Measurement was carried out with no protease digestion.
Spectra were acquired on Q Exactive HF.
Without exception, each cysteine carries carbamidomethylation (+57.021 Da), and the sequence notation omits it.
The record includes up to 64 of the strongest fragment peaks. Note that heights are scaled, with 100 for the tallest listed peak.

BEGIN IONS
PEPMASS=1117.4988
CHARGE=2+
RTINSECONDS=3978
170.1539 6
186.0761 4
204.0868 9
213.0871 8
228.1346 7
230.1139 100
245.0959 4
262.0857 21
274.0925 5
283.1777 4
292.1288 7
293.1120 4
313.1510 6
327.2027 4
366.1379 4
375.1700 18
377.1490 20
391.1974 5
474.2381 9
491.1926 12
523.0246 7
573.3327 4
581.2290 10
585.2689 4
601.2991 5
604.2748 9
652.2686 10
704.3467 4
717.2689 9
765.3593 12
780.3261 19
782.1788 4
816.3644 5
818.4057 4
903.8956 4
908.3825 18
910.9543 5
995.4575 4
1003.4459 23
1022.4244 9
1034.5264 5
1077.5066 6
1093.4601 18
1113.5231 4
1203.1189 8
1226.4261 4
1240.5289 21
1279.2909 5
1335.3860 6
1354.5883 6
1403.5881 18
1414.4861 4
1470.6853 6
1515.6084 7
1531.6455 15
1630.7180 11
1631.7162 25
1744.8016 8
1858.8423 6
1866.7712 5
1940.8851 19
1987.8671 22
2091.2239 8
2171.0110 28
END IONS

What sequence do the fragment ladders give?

Given a precursor m/z of 1117.4988 and a charge of 2+, the neutral mass equals 2232.983 Da.

y series, C-terminal residue first, counted from water plus a proton (19.018):
y2 230.1139: +211.0961 = a gap that may be N + P (this step gives no order)
y3 377.1490: +147.0351 = M(+15.99)
y4 491.1926: +114.0436 = N
y5 604.2748: +113.0822 = L/I
Difference between MH+ and the last y ion: 1629.72 = residues left unassigned

The b ladder begins at 1.007 (a proton) and is read from the N-terminus:
b? 581.2290: +580.2217 = residues left unassigned
b? 652.2686: +71.0396 = A
b? 780.3261: +128.0575 = Q
b? 908.3825: +128.0564 = Q
b? 1022.4244: +114.0419 = N
b? 1093.4601: +71.0357 = A
b? 1240.5289: +147.0688 = F
b? 1403.5881: +163.0592 = Y
b? 1531.6455: +128.0574 = Q
b? 1630.7180: +99.0725 = V

Partial sequence: {580.2217}AQQNAFYQVLNM[+15.9949]{211.0961}. L is written for L/I.

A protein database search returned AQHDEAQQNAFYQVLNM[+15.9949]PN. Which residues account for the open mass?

Gap 580.2217 -> AQHDE (580.224)
Gap 211.0961 -> PN (211.096)
The whole peptide comes to 2232.986 Da, against 2232.983 measured.

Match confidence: 99%
Assignments:
213.0871 → y2-NH3
228.1346 → internal QV
230.1139 → y2
245.0959 → internal M[+15.9949]P
262.0857 → internal NM[+15.9949]
292.1288 → internal YQ
313.1510 → y3-CH4SO
327.2027 → internal VLN
375.1700 → internal LNM[+15.9949]
377.1490 → y3
391.1974 → internal YQV
474.2381 → internal VLNM[+15.9949]
491.1926 → y4
581.2290 → b5
604.2748 → y5
652.2686 → b6
780.3261 → b7
908.3825 → b8
1022.4244 → b9
1093.4601 → b10
1240.5289 → b11
1403.5881 → b12
1531.6455 → b13
1630.7180 → b14
1940.8851 → b17-CH4SO
1987.8671 → b17-NH3